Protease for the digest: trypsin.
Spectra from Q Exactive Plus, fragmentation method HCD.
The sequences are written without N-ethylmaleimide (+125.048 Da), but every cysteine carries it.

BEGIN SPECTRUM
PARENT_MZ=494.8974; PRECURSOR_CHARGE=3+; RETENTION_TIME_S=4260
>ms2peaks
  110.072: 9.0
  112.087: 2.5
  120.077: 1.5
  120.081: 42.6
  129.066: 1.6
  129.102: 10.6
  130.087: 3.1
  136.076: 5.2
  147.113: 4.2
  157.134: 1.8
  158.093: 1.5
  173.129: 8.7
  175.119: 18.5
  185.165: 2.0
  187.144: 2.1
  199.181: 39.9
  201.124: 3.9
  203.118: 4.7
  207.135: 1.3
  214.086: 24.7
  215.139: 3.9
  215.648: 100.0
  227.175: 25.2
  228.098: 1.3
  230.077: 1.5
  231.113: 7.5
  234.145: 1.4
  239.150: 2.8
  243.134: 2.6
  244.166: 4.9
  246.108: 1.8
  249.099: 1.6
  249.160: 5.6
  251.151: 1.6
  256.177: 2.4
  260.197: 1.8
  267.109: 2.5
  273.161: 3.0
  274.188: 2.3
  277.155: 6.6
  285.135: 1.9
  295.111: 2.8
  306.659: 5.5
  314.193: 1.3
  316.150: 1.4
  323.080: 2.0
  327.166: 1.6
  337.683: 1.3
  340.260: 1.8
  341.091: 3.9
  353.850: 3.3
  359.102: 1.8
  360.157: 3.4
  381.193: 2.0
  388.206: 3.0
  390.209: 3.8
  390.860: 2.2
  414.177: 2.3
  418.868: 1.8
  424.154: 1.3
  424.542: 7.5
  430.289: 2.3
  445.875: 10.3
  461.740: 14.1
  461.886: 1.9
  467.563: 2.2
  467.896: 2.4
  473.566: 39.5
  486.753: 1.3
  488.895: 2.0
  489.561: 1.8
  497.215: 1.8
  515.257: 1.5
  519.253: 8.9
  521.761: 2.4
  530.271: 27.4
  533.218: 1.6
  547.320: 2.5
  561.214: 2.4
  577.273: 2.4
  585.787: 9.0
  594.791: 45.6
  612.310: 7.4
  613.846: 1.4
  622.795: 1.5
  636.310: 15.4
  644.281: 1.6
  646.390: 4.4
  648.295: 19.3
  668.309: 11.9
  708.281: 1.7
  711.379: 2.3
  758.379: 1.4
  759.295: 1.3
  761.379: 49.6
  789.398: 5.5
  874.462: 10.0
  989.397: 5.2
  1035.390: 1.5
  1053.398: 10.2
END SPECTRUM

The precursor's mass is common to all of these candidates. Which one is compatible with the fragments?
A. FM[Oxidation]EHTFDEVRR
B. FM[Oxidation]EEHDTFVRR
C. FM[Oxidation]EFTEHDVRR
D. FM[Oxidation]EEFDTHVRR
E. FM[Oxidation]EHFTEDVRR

Best fit: E
How many b and y ions match? 12 for A, 9 for B, 10 for C, 9 for D and 15 for E.

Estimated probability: 99%
Labelled peaks:
* 110.07 = immonium H
* 112.09 = immonium R-NH3
* 120.08 = immonium F
* 158.09 = y1-NH3
* 175.12 = y1
* 207.14 = y3-NH3^2
* 215.65 = y3^2
* 231.11 = b2-CH4SO
* 249.10 = int. EH-H2O
* 256.18 = int. VR
* 267.11 = int. EH
* 273.16 = y4^2
* 285.14 = int. HF
* 295.11 = b2
* 314.19 = y2-NH3
* 337.68 = y5^2
* 353.85 = y8^3
* 360.16 = b3-CH4SO
* 388.21 = y6^2
* 414.18 = int. EHF
* 424.15 = b3
* 430.29 = y3
* 445.88 = y10^3
* 461.74 = y7^2
* 473.57 = p-CH4SO^3
* 488.90 = p-H2O^3
* 497.22 = b4-CH4SO
* 521.76 = y8-NH3^2
* 530.27 = y8^2
* 533.22 = a4
* 561.21 = b4
* 585.79 = y9-H2O^2
* 594.79 = y9^2
* 636.31 = y10-CH4SO^2
* 644.28 = b5-CH4SO
* 668.31 = y10^2
* 708.28 = b5
* 758.38 = y6-NH3
* 989.40 = b8-CH4SO
* 1035.39 = b8-H2O
* 1053.40 = b8
Apparently also in the isolation window: ILLEESQR (2+), giving b2 227.18, b3 340.26, y3 390.21, y4 519.25, y5 648.30, y6 761.38, y7 874.46